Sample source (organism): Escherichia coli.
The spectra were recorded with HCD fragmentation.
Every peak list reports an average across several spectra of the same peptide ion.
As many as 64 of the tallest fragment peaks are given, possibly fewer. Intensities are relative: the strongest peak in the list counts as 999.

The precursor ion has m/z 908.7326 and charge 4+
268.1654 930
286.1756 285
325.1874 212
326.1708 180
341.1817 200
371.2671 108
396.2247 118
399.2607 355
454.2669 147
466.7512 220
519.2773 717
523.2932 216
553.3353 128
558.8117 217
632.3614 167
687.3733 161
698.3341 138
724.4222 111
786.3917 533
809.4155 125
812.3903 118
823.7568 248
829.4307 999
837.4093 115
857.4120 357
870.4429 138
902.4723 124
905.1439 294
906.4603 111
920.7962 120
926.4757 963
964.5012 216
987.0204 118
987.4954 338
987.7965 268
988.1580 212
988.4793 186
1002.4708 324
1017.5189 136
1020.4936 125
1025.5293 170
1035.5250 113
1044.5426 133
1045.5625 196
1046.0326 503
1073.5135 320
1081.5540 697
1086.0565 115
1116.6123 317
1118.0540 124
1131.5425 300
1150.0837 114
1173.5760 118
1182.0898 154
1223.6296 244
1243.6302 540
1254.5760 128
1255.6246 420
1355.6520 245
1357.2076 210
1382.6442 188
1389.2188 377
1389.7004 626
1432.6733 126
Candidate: ATLLIETLPAVFQM[Oxidation]DEILHALRDHIVGLNC[Carbamidomethyl]GR
Confidence: 90%
PTMs: oxidation on M14 and carbamidomethylation on C30; Calculated mass: 3630.9014 Da; Bond coverage: 11 of 31; From protein: Malate synthase A (aceB, P08997); Location: 245-276; Order not fixed by the main ion series: A1-L3, I5-L8, P9-A10, E16-L18, H19-D23, H24-R32
Explained peaks: y(9) at 1025.5293 | y(14) 2+ at 809.4155 | y(17) 2+ at 987.0204 | y(18) 2+ at 1044.5426 | y(19) 2+ at 1118.0540 | y(20) 2+ at 1182.0898 | y(21) 2+ at 1255.6246 | y(21) 3+ at 837.4093 | y(22) 3+ at 870.4429 | y(24) 2+ at 1389.2188 | y(24) 3+ at 926.4757 | b(3) at 286.1756 | b(4) at 399.2607 | y(18)-H2O 2+ at 1035.5250 | y(19)-CH4SO 2+ at 1086.0565 | y(20)-CH4SO 2+ at 1150.0837 | y(20)-NH3 2+ at 1173.5760 | y(21)-CH4SO 2+ at 1223.6296 | y(24)-CH4SO 2+ at 1357.2076 | b(3)-H2O at 268.1654 | b(7)-H2O at 724.4222 | a(4) at 371.2671 | y(24) 2+ 13C at 1389.7004